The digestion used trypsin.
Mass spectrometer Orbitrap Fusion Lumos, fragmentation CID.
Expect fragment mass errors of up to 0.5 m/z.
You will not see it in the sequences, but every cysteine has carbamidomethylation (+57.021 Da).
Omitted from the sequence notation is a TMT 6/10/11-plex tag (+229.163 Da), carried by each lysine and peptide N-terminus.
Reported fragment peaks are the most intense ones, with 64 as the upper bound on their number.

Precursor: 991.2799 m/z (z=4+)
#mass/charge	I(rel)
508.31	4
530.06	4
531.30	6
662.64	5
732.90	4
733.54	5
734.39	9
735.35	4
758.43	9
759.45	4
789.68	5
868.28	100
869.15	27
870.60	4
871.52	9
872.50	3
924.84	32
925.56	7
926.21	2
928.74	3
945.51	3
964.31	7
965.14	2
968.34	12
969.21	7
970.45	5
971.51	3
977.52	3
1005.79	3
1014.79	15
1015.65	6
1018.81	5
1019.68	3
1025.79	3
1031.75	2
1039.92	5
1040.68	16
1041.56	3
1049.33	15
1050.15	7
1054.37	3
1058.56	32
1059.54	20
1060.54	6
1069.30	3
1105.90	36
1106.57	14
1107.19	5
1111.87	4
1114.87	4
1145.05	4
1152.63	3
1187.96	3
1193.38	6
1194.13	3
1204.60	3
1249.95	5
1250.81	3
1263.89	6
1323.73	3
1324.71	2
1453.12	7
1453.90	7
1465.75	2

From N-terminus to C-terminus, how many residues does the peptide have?
Number of residues: 34.

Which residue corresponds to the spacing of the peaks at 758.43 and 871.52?
The match is leucine or isoleucine (L/I): gap 113.09, residue mass 113.08.

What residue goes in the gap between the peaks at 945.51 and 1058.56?
It works out to 113.05, which fits leucine or isoleucine (L/I) (residue mass 113.08).

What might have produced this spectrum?
FMPEPNLPPLVLYDATSLPAGADPQQVINIDQIR (prob. 0.99)

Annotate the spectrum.
y16²⁺ = 868.28; b18-H2O²⁺ = 1105.90; b7 = 1058.56; y17²⁺ = 924.84; b7 iso1 = 1059.54; b7-H2O = 1040.68; b17-H2O²⁺ = 1049.33; b16²⁺ = 1014.79; y18²⁺ = 968.34; y6 = 758.43; y7 = 871.52; b4 = 734.39; y4 = 531.30; b2 = 508.31; y6 iso1 = 759.45; b4 iso1 = 735.35; b6 = 945.51; y7 iso1 = 872.50; y11 = 1323.73; y11 iso1 = 1324.71

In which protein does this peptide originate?
Glutamyl-tRNA(Gln) amidotransferase subunit B, mitochondrial (GATB, O75879), residues 337 to 370.

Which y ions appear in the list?
y4, y6, y7, y11, y16, y17 and y18.

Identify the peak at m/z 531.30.
m/z: 531.30 | Ion: y4 | Description: the last 4 residues (DQIR), charge 1+